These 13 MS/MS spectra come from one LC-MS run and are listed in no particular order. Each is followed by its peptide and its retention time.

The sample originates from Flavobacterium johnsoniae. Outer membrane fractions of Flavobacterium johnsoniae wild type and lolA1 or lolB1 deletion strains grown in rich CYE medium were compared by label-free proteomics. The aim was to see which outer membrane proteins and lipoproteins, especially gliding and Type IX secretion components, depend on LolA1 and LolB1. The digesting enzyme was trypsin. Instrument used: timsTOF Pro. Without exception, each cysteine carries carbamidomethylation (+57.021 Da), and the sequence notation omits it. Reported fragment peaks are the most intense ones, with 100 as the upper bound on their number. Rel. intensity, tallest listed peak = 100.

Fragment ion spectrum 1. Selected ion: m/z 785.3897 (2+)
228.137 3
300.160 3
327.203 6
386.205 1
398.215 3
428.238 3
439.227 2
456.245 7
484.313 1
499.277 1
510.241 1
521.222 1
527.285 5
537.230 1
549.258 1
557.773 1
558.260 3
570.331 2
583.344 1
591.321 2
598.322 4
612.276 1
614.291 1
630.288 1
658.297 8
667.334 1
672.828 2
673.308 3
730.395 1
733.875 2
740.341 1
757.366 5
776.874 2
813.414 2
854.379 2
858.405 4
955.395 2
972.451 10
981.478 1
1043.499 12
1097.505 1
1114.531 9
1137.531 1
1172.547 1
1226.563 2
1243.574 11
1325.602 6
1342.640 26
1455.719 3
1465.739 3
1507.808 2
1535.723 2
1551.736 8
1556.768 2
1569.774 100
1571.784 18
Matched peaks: 228.137: b2, 327.203: b3, 386.205: internal-ANTV, 398.215: y3, 439.227: b4-NH3, 456.245: b4, 527.285: b5, 549.258: y10-NH3^2+, 557.773: y10^2+, 598.322: b6, 658.297: y5, 740.341: y6-NH3, 757.366: y6, 776.874: p-NH3^2+, 813.414: b8, 858.405: y7, 972.451: y8, 1043.499: b10, 1097.505: y10-NH3, 1114.531: y10, 1172.547: b11, 1226.563: y11-NH3, 1243.574: y11, 1325.602: y12-NH3, 1342.640: y12, 1455.719: y13, 1569.774: p
Best hit: NIVEAANTVMEHNK (0.99)
Eluted at 29.6 min

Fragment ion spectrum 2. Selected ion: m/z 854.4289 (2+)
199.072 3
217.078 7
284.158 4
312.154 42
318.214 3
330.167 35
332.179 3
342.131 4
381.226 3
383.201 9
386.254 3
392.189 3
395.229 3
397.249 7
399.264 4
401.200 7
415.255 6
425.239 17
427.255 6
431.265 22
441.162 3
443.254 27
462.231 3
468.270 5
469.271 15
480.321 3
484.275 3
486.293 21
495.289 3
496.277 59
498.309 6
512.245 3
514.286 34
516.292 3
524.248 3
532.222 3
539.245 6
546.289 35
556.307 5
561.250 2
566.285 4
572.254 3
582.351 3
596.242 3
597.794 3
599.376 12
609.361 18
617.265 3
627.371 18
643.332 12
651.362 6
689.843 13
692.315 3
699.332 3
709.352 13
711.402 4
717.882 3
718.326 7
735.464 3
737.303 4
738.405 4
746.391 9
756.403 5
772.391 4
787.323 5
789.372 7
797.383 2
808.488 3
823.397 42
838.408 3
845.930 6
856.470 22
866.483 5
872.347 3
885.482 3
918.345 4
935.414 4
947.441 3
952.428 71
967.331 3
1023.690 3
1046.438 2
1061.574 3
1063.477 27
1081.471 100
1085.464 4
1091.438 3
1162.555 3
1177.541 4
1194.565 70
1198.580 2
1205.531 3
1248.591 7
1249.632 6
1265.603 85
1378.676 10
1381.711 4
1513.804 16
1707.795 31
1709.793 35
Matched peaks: 199.072: b2-H2O, 217.078: b2, 312.154: b3-H2O, 330.167: b3, 415.255: a4, 425.239: b4-H2O, 427.255: internal-LALE, 431.265: y4, 443.254: b4, 486.293: a5, 496.277: b5-H2O, 514.286: b5, 546.289: y5, 597.794: y10^2+, 599.376: a6, 609.361: b6-H2O, 627.371: b6, 689.843: y12^2+, 692.315: y6-NH3, 709.352: y6, 738.405: b7-H2O, 746.391: y13^2+, 756.403: b7, 823.397: y7, 935.414: y8-NH3, 952.428: y8, 1063.477: y9-H2O, 1081.471: y9, 1162.555: b10, 1177.541: y10-NH3, 1194.565: y10, 1248.591: y11-NH3, 1265.603: y11, 1378.676: y12
Best hit: ESILALEENYDNGLK (0.99)
Eluted at 41.5 min

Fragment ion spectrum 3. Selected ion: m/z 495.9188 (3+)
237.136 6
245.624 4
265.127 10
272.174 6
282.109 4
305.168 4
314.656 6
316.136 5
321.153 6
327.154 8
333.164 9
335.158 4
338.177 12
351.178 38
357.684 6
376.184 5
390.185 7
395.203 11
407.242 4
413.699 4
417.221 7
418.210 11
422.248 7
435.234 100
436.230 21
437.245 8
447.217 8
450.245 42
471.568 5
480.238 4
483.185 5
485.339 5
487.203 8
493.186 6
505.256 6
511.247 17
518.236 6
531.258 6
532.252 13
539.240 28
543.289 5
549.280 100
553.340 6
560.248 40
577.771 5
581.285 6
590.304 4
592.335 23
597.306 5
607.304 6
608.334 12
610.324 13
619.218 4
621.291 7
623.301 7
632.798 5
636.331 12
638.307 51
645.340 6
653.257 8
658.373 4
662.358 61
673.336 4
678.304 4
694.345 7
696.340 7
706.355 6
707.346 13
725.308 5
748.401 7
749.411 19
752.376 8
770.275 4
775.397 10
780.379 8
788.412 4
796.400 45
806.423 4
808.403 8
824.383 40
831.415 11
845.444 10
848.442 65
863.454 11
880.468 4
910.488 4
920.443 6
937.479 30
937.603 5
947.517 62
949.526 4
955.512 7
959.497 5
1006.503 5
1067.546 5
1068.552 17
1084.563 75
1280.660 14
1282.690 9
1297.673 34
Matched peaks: 237.136: internal-VH, 321.153: y2-NH3, 338.177: y2, 351.178: internal-NVH, 417.221: y3-H2O, 418.210: y3-NH3, 435.234: y3, 450.245: internal-NVHV, 511.247: a5, 532.252: y4-NH3, 539.240: b5, 549.280: y4, 621.291: b6-NH3, 638.307: b6, 645.340: y5-NH3, 662.358: y5, 706.355: y11-NH3^2+, 824.383: b7, 831.415: y6-NH3, 848.442: y6, 920.443: b8-NH3, 937.479: b8, 947.517: y7, 1067.546: y8-NH3, 1084.563: y8, 1280.660: y10-NH3, 1297.673: y10
Best hit: GMNVHVWLNPYR (0.99)
Eluted at 37.0 min

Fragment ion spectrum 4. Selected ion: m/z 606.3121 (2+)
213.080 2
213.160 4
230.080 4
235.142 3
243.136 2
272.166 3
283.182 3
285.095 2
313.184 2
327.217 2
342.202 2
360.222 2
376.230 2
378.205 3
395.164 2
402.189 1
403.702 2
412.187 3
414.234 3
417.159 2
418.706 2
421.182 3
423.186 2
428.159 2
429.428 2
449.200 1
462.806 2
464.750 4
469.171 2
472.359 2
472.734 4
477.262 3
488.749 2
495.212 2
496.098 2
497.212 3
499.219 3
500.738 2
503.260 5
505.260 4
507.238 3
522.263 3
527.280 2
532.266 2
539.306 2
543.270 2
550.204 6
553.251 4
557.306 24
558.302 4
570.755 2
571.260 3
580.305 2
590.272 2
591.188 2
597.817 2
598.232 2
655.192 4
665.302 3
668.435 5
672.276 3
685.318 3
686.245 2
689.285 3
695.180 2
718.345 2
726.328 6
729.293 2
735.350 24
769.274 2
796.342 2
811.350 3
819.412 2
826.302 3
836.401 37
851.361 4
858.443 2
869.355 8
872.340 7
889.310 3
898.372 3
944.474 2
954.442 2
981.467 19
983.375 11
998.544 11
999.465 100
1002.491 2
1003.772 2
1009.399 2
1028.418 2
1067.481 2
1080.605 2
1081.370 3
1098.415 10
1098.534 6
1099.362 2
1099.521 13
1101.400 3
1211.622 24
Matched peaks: 213.160: b2, 376.230: b3, 418.706: y7^2+, 477.262: b4, 495.212: internal-YTET, 505.260: y4, 735.350: y6, 836.401: y7, 981.467: y8-H2O, 999.465: y8, 1098.534: y9, 1211.622: p
Best hit: IVYTETQTEK (0.99)
Eluted at 15.3 min

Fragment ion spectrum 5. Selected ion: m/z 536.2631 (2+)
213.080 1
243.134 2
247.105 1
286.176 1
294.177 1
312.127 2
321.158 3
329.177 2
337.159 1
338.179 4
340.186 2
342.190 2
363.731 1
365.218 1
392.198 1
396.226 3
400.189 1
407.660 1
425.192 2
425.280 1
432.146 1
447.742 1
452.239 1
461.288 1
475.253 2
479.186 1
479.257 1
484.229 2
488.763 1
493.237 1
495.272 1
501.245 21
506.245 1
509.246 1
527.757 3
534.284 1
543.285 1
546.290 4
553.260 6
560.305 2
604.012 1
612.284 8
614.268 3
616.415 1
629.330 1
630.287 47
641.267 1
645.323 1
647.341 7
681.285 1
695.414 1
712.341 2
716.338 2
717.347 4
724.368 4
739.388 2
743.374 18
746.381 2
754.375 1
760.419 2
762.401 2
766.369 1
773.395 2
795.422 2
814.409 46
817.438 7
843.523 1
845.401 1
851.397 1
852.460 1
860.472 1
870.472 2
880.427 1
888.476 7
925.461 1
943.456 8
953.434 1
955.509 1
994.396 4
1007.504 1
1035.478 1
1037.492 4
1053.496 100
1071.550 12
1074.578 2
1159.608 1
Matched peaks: 321.158: y2-NH3, 338.179: y2, 501.245: y3, 553.260: b5-H2O, 612.284: y4-H2O, 630.287: y4, 743.374: y5, 814.409: y6, 943.456: y7
Best hit: QEALEYYR (0.99)
Eluted at 22.5 min

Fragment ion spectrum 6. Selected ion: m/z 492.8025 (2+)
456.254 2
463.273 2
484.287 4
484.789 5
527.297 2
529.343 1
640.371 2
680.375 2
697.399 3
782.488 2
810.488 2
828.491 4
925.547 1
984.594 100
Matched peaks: 456.254: b4, 484.287: p-NH3^2+, 527.297: b5, 529.343: y5, 640.371: b6, 680.375: b7-NH3, 697.399: b7, 782.488: a8, 810.488: b8, 828.491: y8, 984.594: p
Best hit: RGLEALGLR (0.99)
Eluted at 27.9 min

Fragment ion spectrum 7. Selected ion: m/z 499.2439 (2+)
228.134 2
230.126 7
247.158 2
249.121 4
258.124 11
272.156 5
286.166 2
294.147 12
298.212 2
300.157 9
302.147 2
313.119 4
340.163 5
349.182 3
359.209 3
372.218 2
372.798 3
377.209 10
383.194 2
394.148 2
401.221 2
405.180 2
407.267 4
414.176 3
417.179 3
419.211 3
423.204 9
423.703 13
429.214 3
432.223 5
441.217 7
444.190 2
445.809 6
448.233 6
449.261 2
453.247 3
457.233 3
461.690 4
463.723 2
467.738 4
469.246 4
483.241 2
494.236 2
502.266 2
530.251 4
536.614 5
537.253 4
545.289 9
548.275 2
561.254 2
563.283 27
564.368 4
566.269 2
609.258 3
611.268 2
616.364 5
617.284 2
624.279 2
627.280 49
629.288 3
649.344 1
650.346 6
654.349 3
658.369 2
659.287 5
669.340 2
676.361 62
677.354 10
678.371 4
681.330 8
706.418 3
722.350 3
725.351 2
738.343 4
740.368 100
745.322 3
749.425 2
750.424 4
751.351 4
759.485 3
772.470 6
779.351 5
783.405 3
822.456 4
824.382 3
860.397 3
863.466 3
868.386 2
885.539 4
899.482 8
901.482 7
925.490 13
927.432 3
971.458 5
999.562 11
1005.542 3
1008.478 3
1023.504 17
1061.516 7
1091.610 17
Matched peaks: 230.126: a2, 258.124: b2, 294.147: y2, 300.157: internal-LDA, 423.204: y3-H2O, 441.217: y3, 463.723: y7^2+, 563.283: y5-CH4SO, 627.280: y5, 722.350: y6-H2O, 740.368: y6
Best hit: AWLDAFM[+15.9949]K (0.99)
Eluted at 39.5 min

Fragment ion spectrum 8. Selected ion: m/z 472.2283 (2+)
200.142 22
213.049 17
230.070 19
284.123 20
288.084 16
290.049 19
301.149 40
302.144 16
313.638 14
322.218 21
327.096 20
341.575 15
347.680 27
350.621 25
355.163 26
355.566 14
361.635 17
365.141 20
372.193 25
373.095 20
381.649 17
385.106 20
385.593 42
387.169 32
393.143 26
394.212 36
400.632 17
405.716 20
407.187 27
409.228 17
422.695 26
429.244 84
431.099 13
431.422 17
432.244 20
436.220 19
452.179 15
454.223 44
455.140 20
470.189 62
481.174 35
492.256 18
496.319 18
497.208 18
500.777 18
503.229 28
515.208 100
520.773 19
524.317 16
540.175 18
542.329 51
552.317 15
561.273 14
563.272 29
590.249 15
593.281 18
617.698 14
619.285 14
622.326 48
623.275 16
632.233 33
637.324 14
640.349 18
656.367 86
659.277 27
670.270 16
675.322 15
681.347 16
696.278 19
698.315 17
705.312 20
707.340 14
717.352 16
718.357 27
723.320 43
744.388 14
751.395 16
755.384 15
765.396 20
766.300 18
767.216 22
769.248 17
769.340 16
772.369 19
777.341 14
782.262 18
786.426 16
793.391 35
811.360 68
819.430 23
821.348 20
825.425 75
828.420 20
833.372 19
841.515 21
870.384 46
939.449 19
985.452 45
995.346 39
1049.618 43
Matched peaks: 284.123: y3-NH3, 288.084: b3, 301.149: y3, 313.638: b6-NH3^2+, 429.244: y4, 515.208: b5, 542.329: y5, 656.367: y6, 723.320: b7-NH3, 793.391: b8-H2O, 828.420: y8
Best hit: DGDNLKPAN (0.99)
Eluted at 10.7 min

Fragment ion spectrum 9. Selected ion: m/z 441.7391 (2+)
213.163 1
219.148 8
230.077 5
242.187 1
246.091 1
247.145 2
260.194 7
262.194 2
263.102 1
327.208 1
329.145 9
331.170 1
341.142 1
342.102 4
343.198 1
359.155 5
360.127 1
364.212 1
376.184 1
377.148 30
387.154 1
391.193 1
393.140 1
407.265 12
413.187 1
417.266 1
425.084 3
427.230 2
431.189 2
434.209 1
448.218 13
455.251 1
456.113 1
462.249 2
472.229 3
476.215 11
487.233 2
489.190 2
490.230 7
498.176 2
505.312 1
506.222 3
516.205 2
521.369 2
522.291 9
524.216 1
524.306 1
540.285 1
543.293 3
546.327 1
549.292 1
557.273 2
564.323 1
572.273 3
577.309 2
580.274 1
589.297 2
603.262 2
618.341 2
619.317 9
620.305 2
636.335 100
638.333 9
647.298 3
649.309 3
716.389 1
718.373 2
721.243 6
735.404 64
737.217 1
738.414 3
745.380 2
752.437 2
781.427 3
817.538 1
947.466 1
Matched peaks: 219.148: a2, 230.077: internal-ND, 242.187: y2-H2O, 247.145: b2, 260.194: y2, 263.102: internal-DF, 329.145: internal-VND, 376.184: internal-DFI, 377.148: internal-NDF, 407.265: y3, 448.218: a4, 476.215: b4, 490.230: internal-NDFI, 522.291: y4, 619.317: y5-NH3, 636.335: y5, 718.373: y6-NH3, 735.404: y6
Best hit: FVNDFIK (0.99)
Eluted at 32.9 min

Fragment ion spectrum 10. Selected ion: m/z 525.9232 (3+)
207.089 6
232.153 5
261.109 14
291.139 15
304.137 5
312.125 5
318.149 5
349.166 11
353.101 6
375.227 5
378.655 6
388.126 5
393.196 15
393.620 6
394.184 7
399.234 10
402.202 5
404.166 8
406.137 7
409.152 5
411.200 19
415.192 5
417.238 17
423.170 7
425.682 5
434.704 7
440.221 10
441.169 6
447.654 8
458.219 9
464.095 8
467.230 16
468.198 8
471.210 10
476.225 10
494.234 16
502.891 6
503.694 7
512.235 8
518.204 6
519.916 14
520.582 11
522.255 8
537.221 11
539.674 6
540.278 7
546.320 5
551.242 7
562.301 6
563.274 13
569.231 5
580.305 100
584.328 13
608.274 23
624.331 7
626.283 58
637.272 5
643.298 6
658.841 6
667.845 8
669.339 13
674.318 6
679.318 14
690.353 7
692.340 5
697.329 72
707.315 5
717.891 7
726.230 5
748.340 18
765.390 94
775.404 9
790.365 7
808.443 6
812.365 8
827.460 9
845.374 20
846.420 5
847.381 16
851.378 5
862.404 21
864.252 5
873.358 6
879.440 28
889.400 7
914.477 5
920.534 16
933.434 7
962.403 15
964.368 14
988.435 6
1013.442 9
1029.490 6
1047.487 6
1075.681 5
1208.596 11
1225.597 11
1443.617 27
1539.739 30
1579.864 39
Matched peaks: 207.089: b2-H2O, 312.125: b3, 349.166: b7^2+, 399.234: y3-H2O, 402.202: internal-SVTN, 411.200: b4, 417.238: y3, 434.704: b9^2+, 440.221: y7^2+, 467.230: y8-NH3^2+, 494.234: b5-H2O, 519.916: p-H2O^3+, 562.301: y4-H2O, 563.274: y4-NH3, 580.305: y4, 608.274: b6-H2O, 626.283: b6, 679.318: b7-H2O, 690.353: y5-H2O, 697.329: b7, 765.390: y6, 851.378: b9-NH3, 862.404: y7-NH3, 879.440: y7, 933.434: y8-NH3, 1047.487: y9-NH3
Best hit: HSSVTNANGQYEIR (0.99)
Eluted at 16.2 min

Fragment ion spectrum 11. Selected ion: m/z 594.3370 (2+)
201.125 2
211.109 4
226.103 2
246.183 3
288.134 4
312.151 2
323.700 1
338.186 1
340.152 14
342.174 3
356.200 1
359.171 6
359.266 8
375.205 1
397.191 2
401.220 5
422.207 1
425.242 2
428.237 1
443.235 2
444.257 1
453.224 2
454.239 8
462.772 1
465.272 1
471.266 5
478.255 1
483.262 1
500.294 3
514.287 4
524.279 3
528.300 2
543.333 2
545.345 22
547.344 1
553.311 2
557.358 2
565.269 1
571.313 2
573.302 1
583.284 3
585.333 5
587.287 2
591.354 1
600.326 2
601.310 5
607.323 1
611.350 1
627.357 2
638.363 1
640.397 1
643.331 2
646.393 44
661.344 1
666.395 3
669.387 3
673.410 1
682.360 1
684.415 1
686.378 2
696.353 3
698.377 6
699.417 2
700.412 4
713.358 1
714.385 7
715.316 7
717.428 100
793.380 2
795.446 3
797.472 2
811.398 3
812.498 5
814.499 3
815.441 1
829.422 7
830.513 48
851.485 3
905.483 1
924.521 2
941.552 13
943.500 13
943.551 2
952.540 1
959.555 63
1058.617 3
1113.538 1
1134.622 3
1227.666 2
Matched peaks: 201.125: a2, 211.109: b2-H2O, 246.183: y2, 288.134: internal-TW, 323.700: y5^2+, 340.152: b3-H2O, 359.171: internal-ATW, 359.266: y3, 401.220: internal-TWL, 545.345: y4, 585.333: p-H2O^2+, 643.331: b6, 646.393: y5, 699.417: y6-H2O, 717.428: y6, 811.398: b7-H2O, 812.498: y7-H2O, 830.513: y7, 941.552: y8-H2O, 959.555: y8, 1058.617: y9
Best hit: EVEIATWLVK (0.99)
Eluted at 46.1 min

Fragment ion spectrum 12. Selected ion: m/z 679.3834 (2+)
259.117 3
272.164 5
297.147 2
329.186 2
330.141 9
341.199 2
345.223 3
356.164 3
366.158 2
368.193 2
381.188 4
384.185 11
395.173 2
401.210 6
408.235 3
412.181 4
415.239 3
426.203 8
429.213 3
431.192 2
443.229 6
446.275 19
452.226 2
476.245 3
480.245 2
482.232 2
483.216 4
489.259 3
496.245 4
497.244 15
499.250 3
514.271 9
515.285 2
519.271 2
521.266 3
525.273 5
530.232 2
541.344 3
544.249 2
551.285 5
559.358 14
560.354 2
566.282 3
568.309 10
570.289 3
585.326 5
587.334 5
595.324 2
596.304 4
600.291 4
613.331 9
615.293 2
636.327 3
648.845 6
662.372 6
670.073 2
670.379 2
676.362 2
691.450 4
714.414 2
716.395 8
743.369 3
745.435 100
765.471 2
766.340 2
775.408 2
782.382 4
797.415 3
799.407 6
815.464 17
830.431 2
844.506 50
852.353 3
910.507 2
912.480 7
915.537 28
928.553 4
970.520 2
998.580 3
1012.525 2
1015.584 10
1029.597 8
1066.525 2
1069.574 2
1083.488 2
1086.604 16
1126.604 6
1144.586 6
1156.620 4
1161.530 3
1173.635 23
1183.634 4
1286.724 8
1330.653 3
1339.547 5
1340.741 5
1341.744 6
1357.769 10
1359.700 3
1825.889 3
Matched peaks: 272.164: b3, 329.186: b4, 330.141: internal-SGNA, 345.223: y3, 426.203: b5-NH3, 443.229: b5, 446.275: y4, 496.245: b6-H2O, 497.244: b6-NH3, 514.271: b6, 541.344: y5-H2O, 559.358: y5, 587.334: y11^2+, 595.324: b7-H2O, 596.304: b7-NH3, 613.331: b7, 670.379: p-H2O^2+, 745.435: y6, 782.382: b8-NH3, 799.407: b8, 844.506: y7, 912.480: b9, 915.537: y8, 1029.597: y9, 1069.574: y10-NH3, 1086.604: y10, 1156.620: y11-NH3, 1173.635: y11, 1183.634: b12, 1286.724: y12, 1357.769: p
Best hit: ALSGNAVWITGLR (0.99)
Eluted at 43.1 min

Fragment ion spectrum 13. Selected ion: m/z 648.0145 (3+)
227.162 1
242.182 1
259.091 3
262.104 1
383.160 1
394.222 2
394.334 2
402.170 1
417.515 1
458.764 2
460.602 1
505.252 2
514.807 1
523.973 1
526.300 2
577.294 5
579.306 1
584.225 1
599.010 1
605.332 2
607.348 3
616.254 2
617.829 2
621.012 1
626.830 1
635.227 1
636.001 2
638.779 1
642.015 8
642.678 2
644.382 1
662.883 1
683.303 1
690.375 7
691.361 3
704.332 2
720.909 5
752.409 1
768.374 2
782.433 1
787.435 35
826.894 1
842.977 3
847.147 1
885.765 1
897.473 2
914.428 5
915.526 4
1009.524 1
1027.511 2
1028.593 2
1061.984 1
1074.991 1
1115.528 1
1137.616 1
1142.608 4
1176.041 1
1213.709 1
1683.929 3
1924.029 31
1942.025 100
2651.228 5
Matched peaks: 259.091: b2, 394.222: y7^2+, 505.252: b9-H2O^2+, 514.807: y9^2+, 577.294: y5, 607.348: y11^2+, 616.254: b5, 617.829: b11-H2O^2+, 626.830: b11^2+, 642.015: p-H2O^3+, 690.375: y6, 720.909: y13^2+, 787.435: y7, 914.428: b8, 915.526: y8, 1027.511: b9, 1028.593: y9, 1213.709: y11, 1683.929: y15, 1942.025: p
Best hit: EEDKNLANIKPLETTAR (0.99)
Eluted at 25.8 min